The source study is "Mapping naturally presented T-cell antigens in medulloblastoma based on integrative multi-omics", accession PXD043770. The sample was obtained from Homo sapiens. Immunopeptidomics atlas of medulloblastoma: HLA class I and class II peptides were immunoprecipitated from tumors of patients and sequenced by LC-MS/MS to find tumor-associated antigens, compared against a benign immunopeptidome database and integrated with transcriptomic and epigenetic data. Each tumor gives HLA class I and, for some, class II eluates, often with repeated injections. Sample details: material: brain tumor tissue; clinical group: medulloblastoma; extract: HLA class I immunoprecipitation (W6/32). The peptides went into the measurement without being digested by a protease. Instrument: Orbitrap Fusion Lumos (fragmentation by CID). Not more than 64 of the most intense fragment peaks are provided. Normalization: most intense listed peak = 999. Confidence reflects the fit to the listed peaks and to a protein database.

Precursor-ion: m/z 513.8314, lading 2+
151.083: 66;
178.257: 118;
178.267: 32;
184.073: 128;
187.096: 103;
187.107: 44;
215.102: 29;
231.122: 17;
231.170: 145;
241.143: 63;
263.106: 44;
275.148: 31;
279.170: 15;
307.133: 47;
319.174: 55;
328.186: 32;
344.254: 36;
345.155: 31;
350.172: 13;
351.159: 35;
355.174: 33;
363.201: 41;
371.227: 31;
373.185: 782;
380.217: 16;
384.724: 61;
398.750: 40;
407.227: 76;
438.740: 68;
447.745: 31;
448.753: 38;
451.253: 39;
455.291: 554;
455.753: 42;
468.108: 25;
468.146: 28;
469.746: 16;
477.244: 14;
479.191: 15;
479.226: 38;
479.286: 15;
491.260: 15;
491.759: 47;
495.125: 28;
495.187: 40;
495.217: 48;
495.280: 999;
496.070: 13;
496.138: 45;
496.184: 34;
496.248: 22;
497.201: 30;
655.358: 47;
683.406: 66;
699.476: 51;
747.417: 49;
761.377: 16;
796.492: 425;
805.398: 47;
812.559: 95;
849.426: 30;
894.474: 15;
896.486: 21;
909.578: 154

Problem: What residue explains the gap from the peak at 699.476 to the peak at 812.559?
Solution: A gap of 113.083 fits leucine or isoleucine (L/I), residue mass 113.084.

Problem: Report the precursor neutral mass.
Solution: Neutral mass = 2 × (m/z − 1.00728) = 1025.648 Da.

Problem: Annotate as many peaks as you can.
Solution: y2 +LV 231.170; y3 +I 344.254; y6 +KNL 699.476; y7 +I 812.559; b2 +DV 215.102; b3 +I 328.186; b6 +KNL 683.406; b7 +I 796.492; b7^2+ 398.750; b8 +L 909.578; b8^2+ 455.291; a2 187.107

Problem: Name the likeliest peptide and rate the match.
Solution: DVIKNLILV, probability 99%

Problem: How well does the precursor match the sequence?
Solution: Calculated m/z 513.8315 implies an error of -0.2 ppm.

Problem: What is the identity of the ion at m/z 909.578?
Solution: That peak, m/z 909.578, is b8: the first 8 residues (DVIKNLIL), charge 1+.

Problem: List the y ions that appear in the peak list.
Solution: y2, y3, y6 and y7.

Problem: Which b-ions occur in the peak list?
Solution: b2, b3, b6, b7 and b8.